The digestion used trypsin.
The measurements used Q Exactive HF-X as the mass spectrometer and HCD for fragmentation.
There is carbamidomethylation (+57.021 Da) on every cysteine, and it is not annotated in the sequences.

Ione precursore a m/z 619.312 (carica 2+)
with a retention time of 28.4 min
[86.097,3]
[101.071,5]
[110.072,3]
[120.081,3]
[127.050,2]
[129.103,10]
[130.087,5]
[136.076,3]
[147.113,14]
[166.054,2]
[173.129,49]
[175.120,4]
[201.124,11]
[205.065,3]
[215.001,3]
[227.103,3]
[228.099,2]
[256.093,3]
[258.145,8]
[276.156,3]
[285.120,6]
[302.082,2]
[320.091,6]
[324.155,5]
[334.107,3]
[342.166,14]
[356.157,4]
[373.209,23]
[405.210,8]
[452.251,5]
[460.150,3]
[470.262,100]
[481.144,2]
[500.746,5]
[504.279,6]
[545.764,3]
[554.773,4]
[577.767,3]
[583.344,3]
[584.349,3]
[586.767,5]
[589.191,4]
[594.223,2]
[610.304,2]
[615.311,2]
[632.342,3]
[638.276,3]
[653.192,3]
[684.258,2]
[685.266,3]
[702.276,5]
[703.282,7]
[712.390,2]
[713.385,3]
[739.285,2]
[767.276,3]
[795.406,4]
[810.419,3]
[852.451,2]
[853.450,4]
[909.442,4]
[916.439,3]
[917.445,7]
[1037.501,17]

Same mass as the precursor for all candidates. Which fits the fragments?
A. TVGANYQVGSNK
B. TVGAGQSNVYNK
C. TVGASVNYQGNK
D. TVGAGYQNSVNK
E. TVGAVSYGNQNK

A = TVGANYQVGSNK.

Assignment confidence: 0.99
What each peak is: 173.13 a2; 1037.50 y10; 147.11 y1; 201.12 b2; 129.10 y1-H2O; 405.21 y4; 258.15 b3; 504.28 y5; 130.09 y1-NH3; 101.07 immonium Q; 909.44 y8; 795.41 y7; 632.34 y6; 136.08 immonium Y; 610.30 parent-H2O^2; 615.31 y6-NH3